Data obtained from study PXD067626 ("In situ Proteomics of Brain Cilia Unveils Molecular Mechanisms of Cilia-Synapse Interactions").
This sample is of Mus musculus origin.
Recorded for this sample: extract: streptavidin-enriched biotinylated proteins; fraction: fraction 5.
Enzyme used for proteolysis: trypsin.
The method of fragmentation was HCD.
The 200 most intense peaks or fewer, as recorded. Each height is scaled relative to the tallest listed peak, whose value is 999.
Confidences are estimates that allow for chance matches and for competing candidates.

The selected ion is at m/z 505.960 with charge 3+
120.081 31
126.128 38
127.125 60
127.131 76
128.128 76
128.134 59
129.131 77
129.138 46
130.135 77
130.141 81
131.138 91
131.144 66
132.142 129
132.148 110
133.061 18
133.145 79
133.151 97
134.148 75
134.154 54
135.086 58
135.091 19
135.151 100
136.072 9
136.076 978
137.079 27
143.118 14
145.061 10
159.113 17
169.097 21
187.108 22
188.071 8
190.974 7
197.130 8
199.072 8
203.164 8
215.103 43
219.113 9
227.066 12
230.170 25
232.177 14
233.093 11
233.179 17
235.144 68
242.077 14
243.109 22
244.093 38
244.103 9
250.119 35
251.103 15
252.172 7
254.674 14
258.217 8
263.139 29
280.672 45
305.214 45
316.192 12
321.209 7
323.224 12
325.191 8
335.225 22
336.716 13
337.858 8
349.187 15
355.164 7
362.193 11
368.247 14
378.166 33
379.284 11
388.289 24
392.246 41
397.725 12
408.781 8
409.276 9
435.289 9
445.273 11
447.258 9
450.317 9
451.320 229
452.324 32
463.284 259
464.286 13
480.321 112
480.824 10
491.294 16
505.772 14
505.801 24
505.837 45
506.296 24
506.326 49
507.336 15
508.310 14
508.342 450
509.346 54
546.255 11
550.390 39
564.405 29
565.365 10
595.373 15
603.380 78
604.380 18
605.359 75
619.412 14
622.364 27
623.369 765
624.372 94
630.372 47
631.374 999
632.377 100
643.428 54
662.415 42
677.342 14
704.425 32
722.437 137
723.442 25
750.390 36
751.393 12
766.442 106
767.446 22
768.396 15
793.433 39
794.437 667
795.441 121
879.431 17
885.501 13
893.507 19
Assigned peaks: 451.320 y1 +K(tmtpro), 508.342 y2 +G, 254.674 y2(2+), 623.369 y3 +D, 722.437 y4 +V, 885.501 y5 +Y, 392.246 b1 +(tmtpro)-S, 463.284 b2 +A, 631.374 b4 +PA, 794.437 b5 +Y, 893.507 b6 +V, 605.359 y3-H2O, 704.425 y4-H2O, 445.273 b2-H2O, 435.289 a2, 603.380 a4, 766.442 a5, 169.097 int AP, 187.108 int VD-CO, 215.103 int VD, 235.144 int YV-CO, 263.139 int YV, 378.166 int YVD, 546.255 int PAYVD, 136.076 immonium Y, 305.214 tag ion, 126.128 reporter ion, 127.125 reporter ion, 127.131 reporter ion, 128.128 reporter ion, 128.134 reporter ion, 129.131 reporter ion, 129.138 reporter ion, 130.135 reporter ion, 130.141 reporter ion, 131.138 reporter ion, 131.144 reporter ion, 132.142 reporter ion, 132.148 reporter ion, 133.145 reporter ion, 133.151 reporter ion, 134.148 reporter ion, 134.154 reporter ion, 135.151 reporter ion, 137.079 immonium Y iso1, 452.324 y1 iso1, 464.286 b2 iso1, 509.346 y2 iso1, 604.380 a4 iso1, 624.372 y3 iso1, 632.377 b4 iso1, 723.442 y4 iso1, 767.446 a5 iso1, 795.441 b5 iso1
ID: (tmtpro)-SAPAYVDGK(tmtpro)
Estimated probability: 0.99
Lower-ranked matches: -
Share of listed intensity explained: 83%
Cleavages seen: 7 of 8
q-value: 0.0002
Observed mass: 1514.858 Da
Residues whose order the peaks leave open: P3-A4